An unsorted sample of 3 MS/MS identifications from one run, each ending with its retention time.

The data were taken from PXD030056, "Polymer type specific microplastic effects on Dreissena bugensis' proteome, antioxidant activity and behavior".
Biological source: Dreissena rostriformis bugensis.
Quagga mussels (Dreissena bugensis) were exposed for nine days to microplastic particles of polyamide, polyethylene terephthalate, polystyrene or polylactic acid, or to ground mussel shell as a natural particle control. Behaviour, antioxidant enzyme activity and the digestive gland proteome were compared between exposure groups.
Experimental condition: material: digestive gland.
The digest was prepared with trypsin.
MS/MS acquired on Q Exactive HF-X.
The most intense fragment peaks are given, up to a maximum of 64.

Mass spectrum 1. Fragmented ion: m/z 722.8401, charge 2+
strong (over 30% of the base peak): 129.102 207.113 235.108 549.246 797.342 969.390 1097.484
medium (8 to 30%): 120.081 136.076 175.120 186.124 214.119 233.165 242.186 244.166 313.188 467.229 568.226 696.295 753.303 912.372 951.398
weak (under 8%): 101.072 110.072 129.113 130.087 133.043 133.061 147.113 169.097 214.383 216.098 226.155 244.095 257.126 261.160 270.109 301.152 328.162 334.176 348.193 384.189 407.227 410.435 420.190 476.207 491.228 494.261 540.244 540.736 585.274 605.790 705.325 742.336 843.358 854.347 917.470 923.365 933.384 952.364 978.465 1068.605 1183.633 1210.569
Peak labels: 120.081 is immonium F, 129.113 is immonium R, 136.076 is immonium Y, 175.120 is y1, 186.124 is int. KG, 207.113 is a2, 216.098 is int. TGG, 233.165 is int. FI-CO, 235.108 is b2, 242.186 is int. IK, 261.160 is int. FI, 301.152 is int. KGD, 348.193 is b3, 467.229 is y3, 540.244 is y10-H2O++, 540.736 is y10-NH3++, 549.246 is y10++, 605.790 is y11++, 696.295 is y6, 797.342 is y7, 912.372 is y8, 952.364 is y9-NH3, 969.390 is y9, 978.465 is b10, 1097.484 is y10, 1210.569 is y11
Best candidate: SFIKGDTGGDYER (confidence 0.99)
Retention time: 49.5 min

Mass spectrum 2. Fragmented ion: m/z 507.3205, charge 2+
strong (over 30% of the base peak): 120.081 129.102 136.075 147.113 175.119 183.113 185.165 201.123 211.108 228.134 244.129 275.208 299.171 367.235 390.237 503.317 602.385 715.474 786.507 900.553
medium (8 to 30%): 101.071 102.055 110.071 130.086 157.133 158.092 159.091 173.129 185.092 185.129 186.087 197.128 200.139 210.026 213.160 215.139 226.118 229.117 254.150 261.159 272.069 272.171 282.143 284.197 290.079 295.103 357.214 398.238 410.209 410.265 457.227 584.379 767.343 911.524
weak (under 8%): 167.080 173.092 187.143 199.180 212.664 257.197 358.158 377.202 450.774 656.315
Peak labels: 129.102 is y1-H2O, 130.086 is y1-NH3, 147.113 is y1, 157.133 is int. AI-CO, 158.092 is int. NA-CO, 185.129 is int. AI, 185.165 is int. IV-CO, 186.087 is int. NA, 200.139 is a2, 201.123 is int. ID-CO, 211.108 is b2-NH3, 213.160 is int. IV, 228.134 is b2, 229.117 is int. ID, 244.129 is int. DK, 257.197 is y2-H2O, 275.208 is y2, 282.143 is b3-NH3, 284.197 is int. AIV, 299.171 is b3, 357.214 is int. IDK, 390.237 is y3, 398.238 is int. NAIV, 450.774 is y8++, 503.317 is y4, 584.379 is y5-H2O, 602.385 is y5, 715.474 is y6, 786.507 is y7, 900.553 is y8
Best candidate: LNAIVIDKK (confidence 0.99)
Retention time: 82.7 min

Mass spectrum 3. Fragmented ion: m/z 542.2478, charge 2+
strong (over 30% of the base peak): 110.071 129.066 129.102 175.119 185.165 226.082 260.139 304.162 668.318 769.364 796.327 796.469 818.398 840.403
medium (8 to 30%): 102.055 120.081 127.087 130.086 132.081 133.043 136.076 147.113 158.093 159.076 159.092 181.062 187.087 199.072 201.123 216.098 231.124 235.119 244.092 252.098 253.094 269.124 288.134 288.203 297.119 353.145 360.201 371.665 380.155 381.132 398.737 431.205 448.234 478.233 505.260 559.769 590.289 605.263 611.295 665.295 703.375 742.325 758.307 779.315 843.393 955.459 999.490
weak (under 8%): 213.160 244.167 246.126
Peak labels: 102.055 is a1, 133.043 is immonium C(cam), 136.076 is immonium Y, 158.093 is y1-NH3, 175.119 is y1, 216.098 is a2, 226.082 is b2-H2O, 244.092 is b2, 288.203 is y2, 297.119 is b3-H2O, 431.205 is y3-NH3, 448.234 is y3, 611.295 is y4, 668.318 is y5, 769.364 is y6, 840.403 is y7
Best candidate: ENATGYC(cam)LR (confidence 0.99)
Retention time: 49.3 min